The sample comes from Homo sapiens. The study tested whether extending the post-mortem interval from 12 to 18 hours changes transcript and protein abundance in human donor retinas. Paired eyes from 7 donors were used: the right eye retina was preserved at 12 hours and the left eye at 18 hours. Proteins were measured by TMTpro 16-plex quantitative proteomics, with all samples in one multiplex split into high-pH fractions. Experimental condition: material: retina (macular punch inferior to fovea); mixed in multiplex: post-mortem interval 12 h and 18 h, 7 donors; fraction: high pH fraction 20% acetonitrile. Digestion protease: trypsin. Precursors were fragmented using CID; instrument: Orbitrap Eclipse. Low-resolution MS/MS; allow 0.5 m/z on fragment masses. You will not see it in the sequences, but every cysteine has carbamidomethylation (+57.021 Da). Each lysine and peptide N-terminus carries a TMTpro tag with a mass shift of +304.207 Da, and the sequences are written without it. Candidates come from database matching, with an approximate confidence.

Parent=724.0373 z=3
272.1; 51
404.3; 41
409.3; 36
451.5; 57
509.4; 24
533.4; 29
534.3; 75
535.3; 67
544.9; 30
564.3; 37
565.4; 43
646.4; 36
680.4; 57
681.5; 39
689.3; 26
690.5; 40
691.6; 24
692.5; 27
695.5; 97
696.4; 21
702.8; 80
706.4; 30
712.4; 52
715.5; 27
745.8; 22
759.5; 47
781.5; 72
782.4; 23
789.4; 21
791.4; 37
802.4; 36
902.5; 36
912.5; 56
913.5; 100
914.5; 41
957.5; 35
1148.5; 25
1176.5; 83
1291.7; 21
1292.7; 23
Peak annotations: y1 +K 451.5 | y2 +N 565.4 | y3 +D 680.4 | y4 +T 781.5 | b1 +V 404.3 | b2 +C 564.3 | b4 +PQ 789.4 | b5 +I 902.5 | b6++ +D 509.4 | b7++ +A 544.9 | b10++ +DN[+0.9840]A 695.5 | b11++ +T 745.8 | y4 iso1 782.4
Plausible peptides:
1) VCPQIDADN[+0.9840]ATDNK (90%)
Modifications: deamidation on N9
Theoretical neutral mass: 2169.0869 Da
Share of listed intensity explained: 32%
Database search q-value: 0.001
Protein match: Kinesin-like protein KIF21A (KIF21A, Q7Z4S6)
Protein's organism: Homo sapiens
Stretches of unproven order: P3-Q4, D8-A10